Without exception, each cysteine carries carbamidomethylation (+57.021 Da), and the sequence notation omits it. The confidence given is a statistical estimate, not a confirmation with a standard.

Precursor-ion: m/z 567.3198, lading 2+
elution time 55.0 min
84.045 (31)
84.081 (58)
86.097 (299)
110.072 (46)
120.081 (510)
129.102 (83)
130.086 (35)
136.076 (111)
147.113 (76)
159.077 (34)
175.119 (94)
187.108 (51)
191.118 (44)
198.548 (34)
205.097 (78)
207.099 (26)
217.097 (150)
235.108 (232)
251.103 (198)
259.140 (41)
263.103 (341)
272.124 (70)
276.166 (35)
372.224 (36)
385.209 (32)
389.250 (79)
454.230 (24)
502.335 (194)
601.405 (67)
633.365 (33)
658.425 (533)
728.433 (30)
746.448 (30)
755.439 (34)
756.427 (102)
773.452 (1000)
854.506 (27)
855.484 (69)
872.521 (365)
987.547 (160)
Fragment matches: 175.119 y1 | 276.166 y2 | 389.250 y3 | 502.335 y4 | 601.405 y5 | 658.425 y6 | 263.103 b2 | 259.140 y2-NH3 | 372.224 y3-NH3 | 755.439 y7-NH3 | 854.506 y8-NH3 | 235.108 a2 | 86.097 L/I immonium | 120.081 F immonium
Matches:
1. FDVNGVILTR | near certain
Modifications: none | Chemical formula: C51H84N14O15 | Calculated monoisotopic mass: 1132.6241 Da | Share of listed intensity explained: 46% | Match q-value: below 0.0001 | Source protein: Tetratricopeptide repeat protein (FUT82_11740, A0A0B7H223) | Precursor neutral mass: 1132.625 Da | Residues whose order the peaks leave open: F1-D2, V3-N4

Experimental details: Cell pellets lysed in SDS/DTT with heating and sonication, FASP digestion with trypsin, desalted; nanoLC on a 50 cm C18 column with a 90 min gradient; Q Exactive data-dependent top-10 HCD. Sample conditions: organism: Treponema phagedenis; material: cell pellet. Protein cleavage by trypsin. Measurements were performed with Q Exactive as the instrument.